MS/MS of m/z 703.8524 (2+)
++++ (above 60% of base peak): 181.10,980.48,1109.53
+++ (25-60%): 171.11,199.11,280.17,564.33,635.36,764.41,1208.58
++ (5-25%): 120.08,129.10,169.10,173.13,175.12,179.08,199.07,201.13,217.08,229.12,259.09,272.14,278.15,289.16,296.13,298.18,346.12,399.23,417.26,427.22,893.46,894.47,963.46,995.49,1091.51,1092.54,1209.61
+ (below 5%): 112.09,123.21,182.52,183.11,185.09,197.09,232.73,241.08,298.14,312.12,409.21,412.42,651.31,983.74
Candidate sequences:
- PTVESEEAFKNR	very high, 99%
Calculated monoisotopic mass: 1405.6838 Da; Share of listed intensity explained: 83%; Source protein: Mortality factor 4-like protein 2 (MORF4L2, Q15014); Residues: 107-118; Taxon: Homo sapiens; Observed mass: 1405.690 Da; Residues whose order the peaks leave open: P1-T2
Peak annotations:
  112.09 Imm-R-NH3
  120.08 Imm-F
  171.11 a2+
  173.13 internal-TV-CO
  175.12 y1+
  181.10 b2-H2O+
  183.11 internal-TV-H2O
  199.07 internal-ES-H2O
  199.11 b2+
  201.13 internal-TV
  217.08 internal-ES
  229.12 internal-VE
  241.08 internal-EE-H2O
  259.09 internal-EE
  272.14 y2-NH3+
  280.17 b3-H2O+
  289.16 y2+
  298.18 b3+
  346.12 internal-ESE
  399.23 a4+
  409.21 b4-H2O+
  417.26 y3+
  427.22 b4+
  564.33 y4+
  635.36 y5+
  764.41 y6+
  893.46 y7+
  963.46 y8-NH3+
  980.48 y8+
  1091.51 y9-H2O+
  1109.53 y9+
  1208.58 y10+

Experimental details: The biological source of the sample is Homo sapiens. Fragmentation mode: HCD.